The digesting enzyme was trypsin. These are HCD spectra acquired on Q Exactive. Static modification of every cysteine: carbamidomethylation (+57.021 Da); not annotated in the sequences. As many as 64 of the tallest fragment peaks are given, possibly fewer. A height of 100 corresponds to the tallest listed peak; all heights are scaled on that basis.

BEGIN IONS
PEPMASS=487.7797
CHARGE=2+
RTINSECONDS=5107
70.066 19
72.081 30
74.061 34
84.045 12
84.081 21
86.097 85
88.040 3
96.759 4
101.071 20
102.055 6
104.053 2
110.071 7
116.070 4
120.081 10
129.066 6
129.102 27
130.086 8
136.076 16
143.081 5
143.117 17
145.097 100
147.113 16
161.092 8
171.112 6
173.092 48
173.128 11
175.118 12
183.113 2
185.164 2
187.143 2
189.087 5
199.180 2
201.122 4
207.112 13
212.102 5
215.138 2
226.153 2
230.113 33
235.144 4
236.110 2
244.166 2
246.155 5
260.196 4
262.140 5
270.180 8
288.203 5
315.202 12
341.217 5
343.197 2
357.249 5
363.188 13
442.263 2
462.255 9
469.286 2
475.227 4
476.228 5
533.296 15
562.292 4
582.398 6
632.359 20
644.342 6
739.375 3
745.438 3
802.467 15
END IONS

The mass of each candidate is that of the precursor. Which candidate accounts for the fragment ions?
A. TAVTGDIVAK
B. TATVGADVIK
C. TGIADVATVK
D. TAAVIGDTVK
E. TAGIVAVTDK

E fits best. Matched b and y ions per candidate: 3 for A, 4 for B, 3 for C, 6 for D and 12 for E.

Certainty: confident
What each peak is: immonium V = 72.081; a1 = 74.061; immonium K-NH3 = 84.081; immonium L/I = 86.097; immonium D = 88.040; internal-AG-CO = 101.071; internal-AG = 129.066; y1-H2O = 129.102; y1-NH3 = 130.086; internal-GI-CO = 143.117; a2 = 145.097; y1 = 147.113; internal-GI = 171.112; b2 = 173.092; internal-VT-CO = 173.128; internal-VT-H2O = 183.113; internal-VT = 201.122; b3-H2O = 212.102; b3 = 230.113; y2 = 262.140; internal-GIV = 270.180; a4 = 315.202; internal-AGIV = 341.217; b4 = 343.197; y3 = 363.188; b5 = 442.263; y4 = 462.255; y5 = 533.296; y6 = 632.359; y7 = 745.438; y8 = 802.467